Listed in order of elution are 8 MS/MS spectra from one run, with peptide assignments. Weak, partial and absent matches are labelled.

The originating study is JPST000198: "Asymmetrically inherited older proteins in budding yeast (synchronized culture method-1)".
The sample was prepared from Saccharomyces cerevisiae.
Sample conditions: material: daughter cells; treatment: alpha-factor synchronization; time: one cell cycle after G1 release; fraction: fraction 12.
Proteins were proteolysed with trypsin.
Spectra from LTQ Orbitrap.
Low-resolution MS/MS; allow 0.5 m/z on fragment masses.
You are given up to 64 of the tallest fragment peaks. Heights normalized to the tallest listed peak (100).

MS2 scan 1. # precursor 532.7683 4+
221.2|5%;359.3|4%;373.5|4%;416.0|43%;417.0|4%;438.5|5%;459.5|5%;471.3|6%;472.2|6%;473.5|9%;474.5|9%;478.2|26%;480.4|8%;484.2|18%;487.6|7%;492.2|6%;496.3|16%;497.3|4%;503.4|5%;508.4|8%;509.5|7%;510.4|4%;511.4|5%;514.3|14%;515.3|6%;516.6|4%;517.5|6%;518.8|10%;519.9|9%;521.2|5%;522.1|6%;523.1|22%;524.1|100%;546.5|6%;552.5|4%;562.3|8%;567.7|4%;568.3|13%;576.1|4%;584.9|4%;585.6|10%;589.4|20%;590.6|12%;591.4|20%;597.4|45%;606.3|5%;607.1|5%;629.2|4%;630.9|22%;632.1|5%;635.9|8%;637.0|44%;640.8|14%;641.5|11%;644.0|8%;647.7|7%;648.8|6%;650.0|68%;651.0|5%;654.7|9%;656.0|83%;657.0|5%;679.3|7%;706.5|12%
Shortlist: {"TETKEQNEPKPVTGGEEVR": 0.90}
Peak labels:
ion	m/z
y_13(2+)	706.5
y_5 or b_5	589.4

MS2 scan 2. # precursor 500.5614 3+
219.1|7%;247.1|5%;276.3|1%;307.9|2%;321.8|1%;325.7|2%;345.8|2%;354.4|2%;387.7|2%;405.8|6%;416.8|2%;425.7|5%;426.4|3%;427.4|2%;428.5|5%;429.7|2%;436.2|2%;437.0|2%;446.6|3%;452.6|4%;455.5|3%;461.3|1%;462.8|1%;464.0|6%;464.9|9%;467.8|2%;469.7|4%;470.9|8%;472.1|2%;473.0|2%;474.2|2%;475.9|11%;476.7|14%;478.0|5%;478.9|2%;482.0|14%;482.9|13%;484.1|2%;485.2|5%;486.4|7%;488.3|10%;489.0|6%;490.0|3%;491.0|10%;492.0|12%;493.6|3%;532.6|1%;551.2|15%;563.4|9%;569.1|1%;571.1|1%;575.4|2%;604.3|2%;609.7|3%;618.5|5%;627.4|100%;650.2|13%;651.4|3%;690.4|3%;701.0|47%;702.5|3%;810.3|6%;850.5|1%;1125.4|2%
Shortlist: {"VFKPSMC[+57.0215]VDC[+57.0215]EK": 0.99}
Peak labels:
ion	m/z
y_4	551.2
y_5	650.2
y_6	810.3
y_6(2+)	405.8
y_9	1125.4
y_9(2+)	563.4
y_10(2+)	627.4
y_11(2+)	701.0
b_2	247.1
b_6	690.4
b_7(2+)	425.7
a_2	219.1
y_5 13C	651.4

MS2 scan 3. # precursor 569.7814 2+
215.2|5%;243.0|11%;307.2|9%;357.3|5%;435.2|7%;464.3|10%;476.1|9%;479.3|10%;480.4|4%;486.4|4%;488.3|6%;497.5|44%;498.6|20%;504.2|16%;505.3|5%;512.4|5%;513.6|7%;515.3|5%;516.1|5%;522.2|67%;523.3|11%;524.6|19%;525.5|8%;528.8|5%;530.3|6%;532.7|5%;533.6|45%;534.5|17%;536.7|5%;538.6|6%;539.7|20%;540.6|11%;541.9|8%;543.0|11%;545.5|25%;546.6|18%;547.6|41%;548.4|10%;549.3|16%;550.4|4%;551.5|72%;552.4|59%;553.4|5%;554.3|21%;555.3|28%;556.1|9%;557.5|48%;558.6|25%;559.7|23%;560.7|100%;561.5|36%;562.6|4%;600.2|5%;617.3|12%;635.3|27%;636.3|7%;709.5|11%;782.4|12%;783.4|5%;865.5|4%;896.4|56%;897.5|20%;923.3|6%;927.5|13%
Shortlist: {"IENFISQC[+57.0215]K": 0.99}
Peak labels:
ion	m/z
y_2	307.2
y_3	435.2
y_4	522.2
y_5	635.3
y_6	782.4
y_7	896.4
b_2	243.0
b_3	357.3
b_4	504.2
b_5	617.3
b_4-H2O	486.4
b_5-NH3	600.2
a_2	215.2
precursor-H2O(2+)	560.7
y_4 13C	523.3
y_5 13C	636.3
y_6 13C	783.4
y_7 13C	897.5

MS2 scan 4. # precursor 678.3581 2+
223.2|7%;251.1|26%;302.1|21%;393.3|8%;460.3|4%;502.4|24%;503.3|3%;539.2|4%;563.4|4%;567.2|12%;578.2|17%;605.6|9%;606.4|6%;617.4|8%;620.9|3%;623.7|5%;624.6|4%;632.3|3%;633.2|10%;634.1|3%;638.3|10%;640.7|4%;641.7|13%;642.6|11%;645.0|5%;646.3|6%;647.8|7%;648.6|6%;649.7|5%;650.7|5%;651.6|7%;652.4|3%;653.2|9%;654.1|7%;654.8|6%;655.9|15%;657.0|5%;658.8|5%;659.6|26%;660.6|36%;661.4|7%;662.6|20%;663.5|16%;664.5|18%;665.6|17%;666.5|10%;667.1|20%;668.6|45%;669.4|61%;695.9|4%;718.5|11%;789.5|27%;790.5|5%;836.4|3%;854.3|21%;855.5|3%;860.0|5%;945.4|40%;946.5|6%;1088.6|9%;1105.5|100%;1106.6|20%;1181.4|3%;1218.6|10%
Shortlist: {"HLC[+57.0215]GVATDLTLR": 0.99}
Peak labels:
ion	m/z
y_4	502.4
y_5	617.4
y_6	718.5
y_7	789.5
y_9	945.4
y_10	1105.5
y_11	1218.6
b_2	251.1
b_5	567.2
b_6	638.3
b_8	854.3
b_11	1181.4
b_3-H2O	393.3
b_8-H2O	836.4
a_2	223.2
a_5	539.2
precursor-H2O(2+)	669.4
y_4 13C	503.3
y_7 13C	790.5
b_8 13C	855.5
y_9 13C	946.5
y_10 13C	1106.6

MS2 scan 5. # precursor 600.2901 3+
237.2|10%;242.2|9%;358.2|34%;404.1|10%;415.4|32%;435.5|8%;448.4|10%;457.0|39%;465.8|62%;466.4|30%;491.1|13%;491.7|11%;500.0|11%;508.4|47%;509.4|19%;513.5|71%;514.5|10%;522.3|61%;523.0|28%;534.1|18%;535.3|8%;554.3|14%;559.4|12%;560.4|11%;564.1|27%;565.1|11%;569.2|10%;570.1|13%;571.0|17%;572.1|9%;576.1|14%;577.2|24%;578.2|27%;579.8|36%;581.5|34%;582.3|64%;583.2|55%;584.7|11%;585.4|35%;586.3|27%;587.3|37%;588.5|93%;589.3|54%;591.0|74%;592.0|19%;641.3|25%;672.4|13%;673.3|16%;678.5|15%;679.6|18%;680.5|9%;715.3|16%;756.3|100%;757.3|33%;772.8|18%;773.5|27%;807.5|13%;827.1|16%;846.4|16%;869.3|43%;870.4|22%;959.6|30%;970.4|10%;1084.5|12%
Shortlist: {"VHHNVQNTIDSMFEK": 0.99}
Peak labels:
ion	m/z
y_4	554.3
y_5	641.3
y_6	756.3
y_7	869.3
y_7(2+)	435.5
y_8	970.4
y_9	1084.5
b_2	237.2
b_5	587.3
b_6	715.3
b_6(2+)	358.2
b_7(2+)	415.4
b_8(2+)	465.8
b_9(2+)	522.3
b_10(2+)	579.8
b_14(2+)	827.1
b_5-H2O	569.2
y_6 13C	757.3
y_7 13C	870.4

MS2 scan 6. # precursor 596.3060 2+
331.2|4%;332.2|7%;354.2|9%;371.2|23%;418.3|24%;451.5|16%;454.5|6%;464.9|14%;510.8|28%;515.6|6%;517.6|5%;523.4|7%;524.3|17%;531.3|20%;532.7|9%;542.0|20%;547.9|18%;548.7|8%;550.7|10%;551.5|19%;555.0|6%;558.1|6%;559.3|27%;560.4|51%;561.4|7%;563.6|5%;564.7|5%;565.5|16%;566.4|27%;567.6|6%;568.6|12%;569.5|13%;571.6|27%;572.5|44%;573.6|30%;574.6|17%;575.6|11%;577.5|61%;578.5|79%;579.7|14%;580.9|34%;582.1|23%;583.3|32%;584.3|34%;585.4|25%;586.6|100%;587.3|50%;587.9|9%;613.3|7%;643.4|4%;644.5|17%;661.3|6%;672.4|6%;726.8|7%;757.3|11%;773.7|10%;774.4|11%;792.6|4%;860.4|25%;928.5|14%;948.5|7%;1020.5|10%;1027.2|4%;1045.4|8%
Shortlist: {"GNC[+57.0215]SEILSLAK": 0.99}
Peak labels:
ion	m/z
y_3	331.2
y_4	418.3
y_5	531.3
y_6	644.5
y_8	860.4
y_9	1020.5
y_9(2+)	510.8
b_3	332.2
b_6	661.3
b_7	774.4
b_10	1045.4
b_7-NH3	757.3
precursor-H2O(2+)	587.3

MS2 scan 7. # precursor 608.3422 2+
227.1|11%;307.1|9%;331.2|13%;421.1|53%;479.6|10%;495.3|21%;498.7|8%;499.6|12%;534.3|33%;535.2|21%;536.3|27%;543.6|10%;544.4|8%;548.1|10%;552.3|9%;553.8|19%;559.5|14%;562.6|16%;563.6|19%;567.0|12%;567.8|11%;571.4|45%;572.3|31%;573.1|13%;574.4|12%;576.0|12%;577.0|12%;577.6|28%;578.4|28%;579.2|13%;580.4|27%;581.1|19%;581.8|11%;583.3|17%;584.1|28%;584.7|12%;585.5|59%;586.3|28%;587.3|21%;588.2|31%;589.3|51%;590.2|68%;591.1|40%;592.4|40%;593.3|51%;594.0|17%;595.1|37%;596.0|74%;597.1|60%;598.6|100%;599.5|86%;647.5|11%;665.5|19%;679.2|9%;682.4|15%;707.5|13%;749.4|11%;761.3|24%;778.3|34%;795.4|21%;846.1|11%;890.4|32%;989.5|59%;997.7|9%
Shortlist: {"LLVENLINC[+57.0215]K": 0.99}
Peak labels:
ion	m/z
y_2	307.1
y_3	421.1
y_4	534.3
y_5	647.5
y_6	761.3
y_7	890.4
y_8	989.5
y_8(2+)	495.3
b_2	227.1
b_6	682.4
b_7	795.4

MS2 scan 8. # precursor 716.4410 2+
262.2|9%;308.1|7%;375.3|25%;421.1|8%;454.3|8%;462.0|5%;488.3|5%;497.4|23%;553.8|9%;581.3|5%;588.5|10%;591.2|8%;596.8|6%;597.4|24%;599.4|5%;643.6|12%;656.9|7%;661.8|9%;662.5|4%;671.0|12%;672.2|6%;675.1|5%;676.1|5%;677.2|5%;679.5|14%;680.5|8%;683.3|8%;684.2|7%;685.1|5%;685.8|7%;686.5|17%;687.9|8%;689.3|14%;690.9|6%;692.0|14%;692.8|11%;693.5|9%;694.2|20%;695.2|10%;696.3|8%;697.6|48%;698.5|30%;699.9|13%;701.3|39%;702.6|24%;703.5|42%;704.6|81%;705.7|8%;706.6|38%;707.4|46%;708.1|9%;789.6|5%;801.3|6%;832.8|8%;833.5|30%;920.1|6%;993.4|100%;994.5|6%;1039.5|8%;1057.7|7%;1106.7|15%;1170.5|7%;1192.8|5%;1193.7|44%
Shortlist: none found